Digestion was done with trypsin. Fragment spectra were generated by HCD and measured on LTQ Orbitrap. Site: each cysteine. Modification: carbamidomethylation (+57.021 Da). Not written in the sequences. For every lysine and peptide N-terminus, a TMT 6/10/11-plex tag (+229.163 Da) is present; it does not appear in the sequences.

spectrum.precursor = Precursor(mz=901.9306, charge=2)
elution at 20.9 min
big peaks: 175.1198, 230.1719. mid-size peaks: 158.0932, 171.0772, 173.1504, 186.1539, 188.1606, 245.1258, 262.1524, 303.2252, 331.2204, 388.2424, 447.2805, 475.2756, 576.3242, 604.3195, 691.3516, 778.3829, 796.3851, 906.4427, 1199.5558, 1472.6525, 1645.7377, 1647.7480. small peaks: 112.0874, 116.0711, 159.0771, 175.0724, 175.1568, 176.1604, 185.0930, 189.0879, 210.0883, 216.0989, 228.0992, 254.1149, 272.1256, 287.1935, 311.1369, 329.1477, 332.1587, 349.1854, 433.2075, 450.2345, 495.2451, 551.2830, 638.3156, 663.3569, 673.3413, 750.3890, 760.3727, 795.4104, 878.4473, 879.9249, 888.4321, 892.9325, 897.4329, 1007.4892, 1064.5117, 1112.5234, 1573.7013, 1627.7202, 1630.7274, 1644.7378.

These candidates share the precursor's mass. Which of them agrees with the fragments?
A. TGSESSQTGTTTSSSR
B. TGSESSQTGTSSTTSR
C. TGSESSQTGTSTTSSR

C fits best.

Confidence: almost certain, 99%
Fragment matches: 112.0874 = immonium R-NH3, 158.0932 = y_1-NH3, 159.0771 = int(TG), 171.0772 = int(TS-H2O), 175.0724 = int(SS), 175.1198 = y_1, 189.0879 = int(TS), 216.0989 = int(SQ), 230.1719 = cleaved tag, 245.1258 = y_2-NH3, 262.1524 = y_2, 303.2252 = a_1, 331.2204 = b_1, 332.1587 = y_3-NH3, 349.1854 = y_3, 388.2424 = b_2, 433.2075 = y_4-NH3, 447.2805 = a_3, 450.2345 = y_4, 475.2756 = b_3, 551.2830 = y_5, 576.3242 = a_4, 604.3195 = b_4, 638.3156 = y_6, 663.3569 = a_5, 673.3413 = b_5-H2O, 691.3516 = b_5, 750.3890 = a_6, 760.3727 = b_6-H2O, 778.3829 = b_6, 796.3851 = y_8, 878.4473 = a_7, 888.4321 = b_7-H2O, 892.9325 = precursor-H2O 2+, 897.4329 = y_9, 906.4427 = b_7, 1007.4892 = b_8, 1064.5117 = b_9, 1112.5234 = y_11, 1199.5558 = y_12, 1472.6525 = y_15